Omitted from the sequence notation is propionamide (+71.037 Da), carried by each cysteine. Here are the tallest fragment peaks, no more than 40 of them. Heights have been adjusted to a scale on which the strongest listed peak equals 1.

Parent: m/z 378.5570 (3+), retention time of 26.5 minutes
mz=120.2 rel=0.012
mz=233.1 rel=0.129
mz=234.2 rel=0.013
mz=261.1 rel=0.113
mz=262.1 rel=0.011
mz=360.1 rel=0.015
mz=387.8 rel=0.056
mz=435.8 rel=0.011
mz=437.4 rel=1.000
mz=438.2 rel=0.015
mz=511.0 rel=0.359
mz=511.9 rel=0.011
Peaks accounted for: {"387.8": "y7++", "437.4": "y8++ +V", "511.0": "y9++ +F", "261.1": "b2+ +IF", "233.1": "a2+"}
Suggested sequence: IFVGKEEIAK (highly likely)
Elemental formula: C53H88N12O15
Theoretical neutral mass: 1132.6492 Da
Measured neutral mass: 1132.649 Da

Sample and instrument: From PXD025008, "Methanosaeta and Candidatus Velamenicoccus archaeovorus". Recorded for this sample: run type: fraction series; organism: Methanosaeta and Candidatus Velamenicoccus archaeovorus (enrichment culture); material: cells; medium: methanogenic medium with limonene as carbon source; extract: 10 000 S pellet (10kS cells); fraction: gel slice 02. Proteolysis was carried out with trypsin. The instrument was LTQ Orbitrap Velos, and the fragmentation method was CID. Fragment masses are of low resolution, good to about 0.5 m/z.